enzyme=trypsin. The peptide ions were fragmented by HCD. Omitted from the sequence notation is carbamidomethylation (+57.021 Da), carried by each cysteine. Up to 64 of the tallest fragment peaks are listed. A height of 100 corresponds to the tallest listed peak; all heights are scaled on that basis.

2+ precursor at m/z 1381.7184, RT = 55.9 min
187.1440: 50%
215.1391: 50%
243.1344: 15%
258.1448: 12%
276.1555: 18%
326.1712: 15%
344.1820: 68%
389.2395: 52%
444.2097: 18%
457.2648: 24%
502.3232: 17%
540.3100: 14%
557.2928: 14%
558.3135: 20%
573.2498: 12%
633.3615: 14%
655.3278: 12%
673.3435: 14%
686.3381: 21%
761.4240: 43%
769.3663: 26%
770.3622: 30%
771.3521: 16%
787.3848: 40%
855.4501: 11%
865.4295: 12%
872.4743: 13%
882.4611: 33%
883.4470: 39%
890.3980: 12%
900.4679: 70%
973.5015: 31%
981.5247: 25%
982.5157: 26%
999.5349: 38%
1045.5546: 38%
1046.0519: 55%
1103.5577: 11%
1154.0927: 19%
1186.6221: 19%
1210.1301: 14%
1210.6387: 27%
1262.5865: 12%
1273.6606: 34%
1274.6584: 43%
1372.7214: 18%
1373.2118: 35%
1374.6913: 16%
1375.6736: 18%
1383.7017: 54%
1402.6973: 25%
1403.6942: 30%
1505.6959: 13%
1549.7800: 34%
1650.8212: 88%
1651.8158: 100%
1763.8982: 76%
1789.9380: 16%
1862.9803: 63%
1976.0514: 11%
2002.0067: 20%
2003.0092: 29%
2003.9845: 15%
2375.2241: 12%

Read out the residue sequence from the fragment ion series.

Neutral mass 2761.422 Da (precursor m/z 1381.7184, 2+).

Beginning at water plus a proton (19.018), read the y ions from the C-terminus:
y2 276.1555: +257.1377 = a gap that may be E + K, or R + T (this step gives no order)
y3 389.2395: +113.0840 = L/I
y4 502.3232: +113.0837 = L/I
y5 633.3615: +131.0383 = M
y6 761.4240: +128.0625 = Q
y8 973.5015: +212.0775 = a gap that may be D + P (this step gives no order)
y10 1186.6221: +213.1206 = a gap that may be G + R, or N + V (this step gives no order)
y11 1273.6606: +87.0385 = S
y12 1402.6973: +129.0367 = E
y13 1549.7800: +147.0827 = F
y14 1650.8212: +101.0412 = T
y15 1763.8982: +113.0770 = L/I
y16 1862.9803: +99.0821 = V
y17 1976.0514: +113.0711 = L/I
MH+ exceeds the last y ion by 786.38, corresponding to an unread stretch

Here is the b series, read from the N-terminus and starting from a proton (1.007):
b2 215.1391: +214.1318 = a gap that may be L/I + T (this step gives no order)
b3 344.1820: +129.0429 = E
b4 457.2648: +113.0828 = L/I
b5 558.3135: +101.0487 = T
b6 673.3435: +115.0300 = D
b7 787.3848: +114.0413 = N
b8 900.4679: +113.0831 = L/I
b9 999.5349: +99.0670 = V
b? 1789.9380: +790.4031 = an unread stretch
b? 2002.0067: +212.0687 = a gap that may be D + P (this step gives no order)

These singly charged ions give only part of the sequence: <214.1318>ELTDNLVLTFES<213.1206><212.0687>QMLL<257.1377>. Leu and Ile weigh the same, so both are written L.

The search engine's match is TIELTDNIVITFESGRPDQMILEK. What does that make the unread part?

Gap 214.1318 -> TI (214.132)
Gap 213.1206 -> GR (213.123)
Gap 212.0687 -> PD (212.080)
Gap 257.1377 -> EK (257.138)
Its calculated mass is 2761.421 Da, and the precursor gives 2761.422.

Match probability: 99%
Fragment ions: 276.1555: y2+; 389.2395: y3+; 502.3232: y4+; 633.3615: y5+; 761.4240: y6+; 973.5015: y8+; 1186.6221: y10+; 1273.6606: y11+; 1402.6973: y12+; 1549.7800: y13+; 1650.8212: y14+; 1763.8982: y15+; 882.4611: y15++; 1862.9803: y16+; 1976.0514: y17+; 1045.5546: y18++; 1210.1301: y21++; 1274.6584: y22++; 215.1391: b2+; 344.1820: b3+; 457.2648: b4+; 558.3135: b5+; 673.3435: b6+; 787.3848: b7+; 900.4679: b8+; 999.5349: b9+; 1789.9380: b16+; 2002.0067: b18+; 258.1448: y2-H2O+; 326.1712: b3-H2O+; 540.3100: b5-H2O+; 655.3278: b6-H2O+; 769.3663: b7-H2O+; 770.3622: b7-NH3+; 883.4470: b8-NH3+; 981.5247: b9-H2O+; 982.5157: b9-NH3+; 187.1440: a2+; 872.4743: a8+; 1372.7214: precursor-H2O++; 1373.2118: precursor-NH3++; 243.1344: internal-IE; 444.2097: internal-LTDN; 1046.0519: y18++ iso1; 1210.6387: y21++ iso1; 1403.6942: y12+ iso1; 1651.8158: y14+ iso1; 2003.0092: b18+ iso1